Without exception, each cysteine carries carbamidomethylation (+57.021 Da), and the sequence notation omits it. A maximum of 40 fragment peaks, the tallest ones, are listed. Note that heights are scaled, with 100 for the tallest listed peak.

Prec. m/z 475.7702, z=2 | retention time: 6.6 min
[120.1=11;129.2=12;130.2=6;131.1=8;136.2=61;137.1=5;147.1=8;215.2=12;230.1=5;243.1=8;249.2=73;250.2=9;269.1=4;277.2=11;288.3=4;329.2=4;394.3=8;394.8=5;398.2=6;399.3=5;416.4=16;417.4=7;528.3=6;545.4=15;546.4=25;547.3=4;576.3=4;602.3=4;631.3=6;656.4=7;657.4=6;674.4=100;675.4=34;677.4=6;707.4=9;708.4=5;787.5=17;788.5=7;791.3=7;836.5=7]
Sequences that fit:
  YIEEIRK, confident, 99%
Chemical formula: C43H71N11O13; Precursor mass error: +2.7 ppm; Intensity explained: 56%; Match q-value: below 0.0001; Source protein: DSBA oxidoreductase (Nmar_1181, A9A5S2); Protein positions: 212-218; Order taken from the database: I5-R6
Fragment ions: y1-H2O 129.2, y1 147.1, a2 249.2, b2 277.2, y3 416.4, y4-NH3 528.3, y4 545.4, b5-NH3 631.3, y5-H2O 656.4, y5 674.4, y5 isotope 675.4, y6 787.5, y6 isotope 788.5

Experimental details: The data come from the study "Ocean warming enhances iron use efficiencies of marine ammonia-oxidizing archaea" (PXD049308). The biological source of the sample is Nitrosopumilus maritimus SCM1. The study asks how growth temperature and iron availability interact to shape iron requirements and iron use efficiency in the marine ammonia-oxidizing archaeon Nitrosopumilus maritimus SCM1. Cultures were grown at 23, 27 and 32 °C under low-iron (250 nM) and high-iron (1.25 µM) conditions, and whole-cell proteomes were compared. Proteolytic enzyme: trypsin. Spectra from Orbitrap Fusion. Fragments were measured at unit resolution, so match them within 0.5 m/z.